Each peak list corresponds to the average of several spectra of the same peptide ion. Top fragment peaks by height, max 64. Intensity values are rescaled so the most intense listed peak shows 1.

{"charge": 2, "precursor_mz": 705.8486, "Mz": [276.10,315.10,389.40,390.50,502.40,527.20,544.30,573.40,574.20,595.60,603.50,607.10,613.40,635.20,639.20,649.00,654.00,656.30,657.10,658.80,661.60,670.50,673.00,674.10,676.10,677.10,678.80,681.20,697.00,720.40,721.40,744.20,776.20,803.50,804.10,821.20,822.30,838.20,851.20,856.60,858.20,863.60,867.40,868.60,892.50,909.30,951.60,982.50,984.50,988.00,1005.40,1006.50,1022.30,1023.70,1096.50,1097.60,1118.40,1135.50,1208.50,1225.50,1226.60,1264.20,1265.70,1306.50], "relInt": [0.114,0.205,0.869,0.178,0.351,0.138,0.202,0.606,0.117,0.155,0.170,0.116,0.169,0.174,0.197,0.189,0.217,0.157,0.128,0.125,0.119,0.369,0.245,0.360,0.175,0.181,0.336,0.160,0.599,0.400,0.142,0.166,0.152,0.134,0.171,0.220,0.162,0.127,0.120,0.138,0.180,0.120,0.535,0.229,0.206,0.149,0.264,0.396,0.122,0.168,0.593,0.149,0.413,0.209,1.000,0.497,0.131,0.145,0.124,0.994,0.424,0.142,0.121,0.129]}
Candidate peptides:
#1 NAENDFFAILEK - firm
Peaks accounted for: 276.10 (y2), 389.40 (y3), 502.40 (y4), 573.40 (y5), 720.40 (y6), 867.40 (y7), 982.50 (y8), 1096.50 (y9), 1225.50 (y10), 613.40 (y10²⁺), 649.00 (y11²⁺), 315.10 (b3), 544.30 (b5), 838.20 (b7), 909.30 (b8), 1022.30 (b9), 1135.50 (b10), 1208.50 (y10-NH3), 527.20 (b5-NH3), 821.20 (b7-NH3), 1118.40 (b10-NH3), 697.00 (prec-H2O²⁺), 390.50 (y3 iso1), 721.40 (y6 iso1), 868.60 (y7 iso1), 1097.60 (y9 iso1), 1226.60 (y10 iso1)

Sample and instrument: Species of origin: Schizosaccharomyces pombe. The technique used to fragment the peptides was CID. Low-resolution MS/MS; allow 0.5 m/z on fragment masses.